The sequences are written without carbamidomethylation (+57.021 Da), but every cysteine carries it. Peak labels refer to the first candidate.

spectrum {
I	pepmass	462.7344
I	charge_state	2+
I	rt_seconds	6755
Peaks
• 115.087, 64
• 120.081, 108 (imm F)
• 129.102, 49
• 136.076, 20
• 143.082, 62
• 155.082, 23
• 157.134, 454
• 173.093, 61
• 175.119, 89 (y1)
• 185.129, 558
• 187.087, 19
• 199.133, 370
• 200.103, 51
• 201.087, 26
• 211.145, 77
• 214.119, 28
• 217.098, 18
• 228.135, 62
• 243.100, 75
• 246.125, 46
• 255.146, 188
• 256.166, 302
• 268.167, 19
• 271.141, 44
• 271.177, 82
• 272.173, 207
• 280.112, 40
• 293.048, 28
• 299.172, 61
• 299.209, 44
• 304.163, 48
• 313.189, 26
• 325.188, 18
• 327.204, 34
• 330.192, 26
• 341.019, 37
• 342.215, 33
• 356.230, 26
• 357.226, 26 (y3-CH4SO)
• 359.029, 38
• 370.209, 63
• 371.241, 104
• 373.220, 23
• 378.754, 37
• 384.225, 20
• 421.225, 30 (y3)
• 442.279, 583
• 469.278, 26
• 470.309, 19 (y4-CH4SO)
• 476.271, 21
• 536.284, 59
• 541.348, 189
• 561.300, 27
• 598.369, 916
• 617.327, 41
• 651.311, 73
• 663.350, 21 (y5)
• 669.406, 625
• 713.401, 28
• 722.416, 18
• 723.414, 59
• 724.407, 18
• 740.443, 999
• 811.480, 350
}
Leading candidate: FNELVM[+15.9949]R (0.90)
Modifications: oxidation on M6
Calculated monoisotopic mass: 923.4535 Da
Mass error: +0.8 ppm
Share of listed intensity explained: 4%
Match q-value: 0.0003
Source protein: NAD-specific glutamate dehydrogenase (gdh, O53203)
Location: 646-652
Probably mixed in: LAAAGVAVPR, 2+, precursor 462.79. Ions: 185.129 b2 | 256.166 b3 | 272.173 y2 | 327.204 b4 | 371.241 y3 | 384.225 b5 | 442.279 y4 | 541.348 y5 | 598.369 y6 | 669.406 y7 | 740.443 y8 | 811.480 y9

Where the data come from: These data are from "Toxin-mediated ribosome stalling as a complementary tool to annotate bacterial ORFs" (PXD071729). Source organism: Mycobacterium tuberculosis H37Rv. The proteins underwent trypsin digestion. Instrument for these spectra: Orbitrap Eclipse.